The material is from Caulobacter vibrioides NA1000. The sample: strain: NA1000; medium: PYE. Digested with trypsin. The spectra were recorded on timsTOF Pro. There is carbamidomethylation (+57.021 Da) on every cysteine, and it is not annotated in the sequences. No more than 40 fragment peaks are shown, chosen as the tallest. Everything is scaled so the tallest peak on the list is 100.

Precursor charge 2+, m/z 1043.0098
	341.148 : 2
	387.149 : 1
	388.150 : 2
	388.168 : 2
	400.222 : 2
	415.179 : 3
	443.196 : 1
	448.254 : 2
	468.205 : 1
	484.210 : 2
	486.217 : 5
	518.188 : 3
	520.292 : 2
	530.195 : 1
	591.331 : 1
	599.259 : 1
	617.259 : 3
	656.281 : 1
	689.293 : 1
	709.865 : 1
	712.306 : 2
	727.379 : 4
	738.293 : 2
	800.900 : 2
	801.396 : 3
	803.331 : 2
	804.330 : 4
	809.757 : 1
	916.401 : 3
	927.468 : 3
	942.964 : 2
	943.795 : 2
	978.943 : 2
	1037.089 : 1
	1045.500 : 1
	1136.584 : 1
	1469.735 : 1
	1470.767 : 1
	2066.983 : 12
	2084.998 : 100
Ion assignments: 448.25 [y4]; 727.38 [y7 +HAA]; 927.47 [y9 +AE]; 942.96 [y18^2]; 387.15 [b4]; 486.22 [b5 +V]; 617.26 [b6 +M]; 803.33 [b8 +GE]; 916.40 [b9 +I]; 468.21 [b5-H2O]; 599.26 [b6-H2O]; 656.28 [b7-H2O]; 2085.00 [precursor]
Best match: EADAVMGEILEAEHAAGPFK, strong
Elemental formula: C91H141N23O31S
Calculated monoisotopic mass: 2083.9885 Da
Precursor error: +8.0 ppm
Share of listed intensity explained: 69%
Bond coverage: 9 of 19
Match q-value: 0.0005
Measured neutral mass: 2084.005 Da